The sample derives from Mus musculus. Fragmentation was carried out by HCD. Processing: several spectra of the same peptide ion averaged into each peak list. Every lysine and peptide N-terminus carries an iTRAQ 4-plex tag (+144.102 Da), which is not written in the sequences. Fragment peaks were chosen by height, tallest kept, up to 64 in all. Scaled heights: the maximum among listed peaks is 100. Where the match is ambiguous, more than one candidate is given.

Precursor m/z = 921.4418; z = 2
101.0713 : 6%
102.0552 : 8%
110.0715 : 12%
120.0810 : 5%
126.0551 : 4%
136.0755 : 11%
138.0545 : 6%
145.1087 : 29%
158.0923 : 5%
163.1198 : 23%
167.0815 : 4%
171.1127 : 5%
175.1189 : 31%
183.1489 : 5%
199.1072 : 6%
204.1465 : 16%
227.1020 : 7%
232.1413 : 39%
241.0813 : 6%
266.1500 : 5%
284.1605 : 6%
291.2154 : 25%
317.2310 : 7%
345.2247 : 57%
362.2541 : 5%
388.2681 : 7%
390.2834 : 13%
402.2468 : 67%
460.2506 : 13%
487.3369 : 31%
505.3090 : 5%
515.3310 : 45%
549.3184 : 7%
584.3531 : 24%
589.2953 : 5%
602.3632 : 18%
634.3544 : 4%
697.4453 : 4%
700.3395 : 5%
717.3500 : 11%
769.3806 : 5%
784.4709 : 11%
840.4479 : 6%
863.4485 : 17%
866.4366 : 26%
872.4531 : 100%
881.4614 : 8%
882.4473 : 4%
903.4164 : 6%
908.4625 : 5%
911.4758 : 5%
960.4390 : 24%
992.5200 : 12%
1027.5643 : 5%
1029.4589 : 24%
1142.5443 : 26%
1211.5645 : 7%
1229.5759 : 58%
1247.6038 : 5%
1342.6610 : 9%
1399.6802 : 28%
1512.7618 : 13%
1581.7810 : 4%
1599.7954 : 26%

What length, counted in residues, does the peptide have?
16 residues in total.

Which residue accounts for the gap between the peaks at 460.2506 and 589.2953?
The gap is 129.0447, which matches glutamate (E), residue mass 129.0426.

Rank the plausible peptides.
SLGLSLS(+79.97)GGEQEDAVR
Reliability: 0.99

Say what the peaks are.
m/z 101.0713: imm Q
m/z 102.0552: imm E
m/z 145.1087: intact tag
m/z 158.0923: y1-NH3
m/z 171.1127: LG internal
m/z 175.1189: y1
m/z 204.1465: a1
m/z 232.1413: b1
m/z 317.2310: a2
m/z 345.2247: b2
m/z 402.2468: b3
m/z 460.2506: y4
m/z 487.3369: a4
m/z 515.3310: b4
m/z 584.3531: b5-H2O
m/z 589.2953: y5
m/z 602.3632: b5
m/z 717.3500: y6
m/z 784.4709: b7-H3PO4
m/z 872.4531: precursor-H3PO4^2+
m/z 882.4473: b7
m/z 903.4164: y8
m/z 960.4390: y9
m/z 1029.4589: y10-H3PO4
m/z 1142.5443: y11-H3PO4
m/z 1229.5759: y12-H3PO4
m/z 1342.6610: y13-H3PO4
m/z 1399.6802: b13-H3PO4
m/z 1512.7618: y15-H3PO4

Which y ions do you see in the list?
y1, y4, y5, y6, y8 and y9.

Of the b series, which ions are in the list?
b1, b2, b3, b4, b5 and b7.